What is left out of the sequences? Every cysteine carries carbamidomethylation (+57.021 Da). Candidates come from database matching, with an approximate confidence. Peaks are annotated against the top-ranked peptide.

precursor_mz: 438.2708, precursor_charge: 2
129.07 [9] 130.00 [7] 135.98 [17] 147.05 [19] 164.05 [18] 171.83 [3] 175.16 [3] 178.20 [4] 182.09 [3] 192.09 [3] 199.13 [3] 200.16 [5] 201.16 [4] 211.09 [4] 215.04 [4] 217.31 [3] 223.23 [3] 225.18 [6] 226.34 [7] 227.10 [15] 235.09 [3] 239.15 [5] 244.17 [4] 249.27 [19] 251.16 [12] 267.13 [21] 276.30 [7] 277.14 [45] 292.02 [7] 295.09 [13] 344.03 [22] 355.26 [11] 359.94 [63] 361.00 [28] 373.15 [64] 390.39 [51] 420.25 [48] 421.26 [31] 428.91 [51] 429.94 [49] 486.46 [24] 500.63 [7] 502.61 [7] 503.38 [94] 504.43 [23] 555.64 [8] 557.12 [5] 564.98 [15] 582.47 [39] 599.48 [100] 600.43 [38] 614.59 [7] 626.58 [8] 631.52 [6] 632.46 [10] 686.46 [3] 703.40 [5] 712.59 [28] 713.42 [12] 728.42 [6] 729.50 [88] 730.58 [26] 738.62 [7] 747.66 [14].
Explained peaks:
* 147.05 = y1 +K
* 276.30 = y2 +E
* 373.15 = y3 +P
* 486.46 = y4 +L
* 599.48 = y5 +I
* 712.59 = y6 +L
* 164.05 = b1 +(+26.02)-H
* 277.14 = b2 +L
* 390.39 = b3 +I
* 503.38 = b4 +L
* 729.50 = b6 +PE
* 129.07 = y1-H2O
* 355.26 = y3-H2O
* 135.98 = a1
* 249.27 = a2
* 582.47 = b5-H2O or y5-NH3
* 428.91 = precursor-H2O++
* 504.43 = b4 isotope
* 713.42 = y6 isotope
* 730.58 = b6 isotope
Suggested sequence: (+26.02)-HLILPEK
Certainty: 85%
Theoretical neutral mass: 874.5276 Da
Precursor error: -0.7 ppm
Matched intensity: 59%
Bond coverage: 6 of 6
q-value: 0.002
Species: Homo sapiens
Observed mass: 874.527 Da
Order not fixed by the main ion series: none

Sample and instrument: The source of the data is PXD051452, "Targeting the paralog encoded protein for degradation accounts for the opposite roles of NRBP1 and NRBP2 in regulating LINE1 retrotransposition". The sample was taken from Homo sapiens. Recorded for this sample: strain: MCF-7; material: cells; extract: immunoprecipitate, in-gel trypsin digest. The protease here was trypsin. Expect fragment mass errors of up to 0.5 m/z.